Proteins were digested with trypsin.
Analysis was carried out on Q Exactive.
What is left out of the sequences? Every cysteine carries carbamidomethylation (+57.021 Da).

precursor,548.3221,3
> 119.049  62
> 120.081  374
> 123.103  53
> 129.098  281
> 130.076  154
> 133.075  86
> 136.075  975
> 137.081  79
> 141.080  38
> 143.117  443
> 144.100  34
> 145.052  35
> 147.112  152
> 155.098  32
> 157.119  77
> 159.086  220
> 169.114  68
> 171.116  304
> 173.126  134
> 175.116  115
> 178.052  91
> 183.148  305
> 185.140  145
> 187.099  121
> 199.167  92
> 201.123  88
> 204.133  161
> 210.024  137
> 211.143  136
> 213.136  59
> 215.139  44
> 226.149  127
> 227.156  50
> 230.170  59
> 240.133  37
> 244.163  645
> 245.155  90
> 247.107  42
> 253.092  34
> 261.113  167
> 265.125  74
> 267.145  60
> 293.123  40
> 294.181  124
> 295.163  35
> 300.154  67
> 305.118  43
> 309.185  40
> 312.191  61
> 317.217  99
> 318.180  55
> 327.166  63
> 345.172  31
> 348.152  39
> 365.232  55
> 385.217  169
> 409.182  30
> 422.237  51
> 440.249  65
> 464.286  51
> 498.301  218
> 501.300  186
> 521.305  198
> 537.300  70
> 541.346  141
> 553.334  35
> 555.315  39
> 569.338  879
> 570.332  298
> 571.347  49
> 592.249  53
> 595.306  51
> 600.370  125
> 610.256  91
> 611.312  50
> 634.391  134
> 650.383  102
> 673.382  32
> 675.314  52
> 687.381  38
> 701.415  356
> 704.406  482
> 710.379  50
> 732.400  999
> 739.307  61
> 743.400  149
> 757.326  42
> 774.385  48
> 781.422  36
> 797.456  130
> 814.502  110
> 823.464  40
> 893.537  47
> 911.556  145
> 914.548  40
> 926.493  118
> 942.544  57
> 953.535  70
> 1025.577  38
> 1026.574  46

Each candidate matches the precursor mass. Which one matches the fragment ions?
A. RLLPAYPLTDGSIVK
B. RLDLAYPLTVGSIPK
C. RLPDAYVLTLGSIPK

B, RLDLAYPLTVGSIPK.

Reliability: very high
What each peak is:
b6 732.400
imm(Y) 136.075
b5 569.338
y2 244.163
a6 704.406
y7 701.415
b4 498.301
y5 501.300
b3 385.217
y1 147.112
y9 911.556
a5 541.346
y6 600.370
int PLT-H2O 294.181
y8 814.502
int DLA 300.154
int PLT 312.191
b8 942.544
y9-H2O 893.537
b9-H2O iso1 1026.574
b9-H2O 1025.577
y13++ 687.381